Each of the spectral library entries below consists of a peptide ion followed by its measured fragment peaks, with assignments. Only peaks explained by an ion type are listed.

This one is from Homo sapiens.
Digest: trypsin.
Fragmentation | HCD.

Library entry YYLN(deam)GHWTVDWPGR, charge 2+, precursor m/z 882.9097
136.076 43 imm(Y)
155.081 8 int. PG
159.092 8 imm(W)
175.119 17 y1
195.087 7 int. GH
299.139 58 a2
310.115 11 int. N(deam)GH
312.167 7 y3-NH3
327.134 41 b2
329.193 39 y3
515.274 100 y4
577.282 9 y9++
605.792 9 y10++
630.300 19 y5
654.301 7 y11-H2O++
663.305 33 y11++
719.848 18 y12++
721.331 9 a6
729.369 15 y6
749.326 13 b6
801.378 9 y13++
830.414 46 y7
873.899 9 p-H2O++
907.413 8 a7
935.410 7 b7
1016.497 51 y8
1153.553 13 y9
1210.581 16 y10
1250.548 17 b10
1325.608 45 y11
1438.688 17 y12
Conf.: confident

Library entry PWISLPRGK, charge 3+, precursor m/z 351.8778
129.102 15 y1-H2O
130.087 12 y1-NH3
147.113 26 y1
159.092 40 imm(W)
229.147 10 y4++
256.145 31 a2
284.139 34 b2
385.746 8 y7++
397.223 12 b3
439.278 8 y4-H2O
440.261 17 y4-NH3
457.288 68 y4
466.243 9 b4-H2O
470.273 6 y8-NH3++
484.255 9 b4
570.373 15 y5
657.404 100 y6
770.489 17 y7
Conf.: confident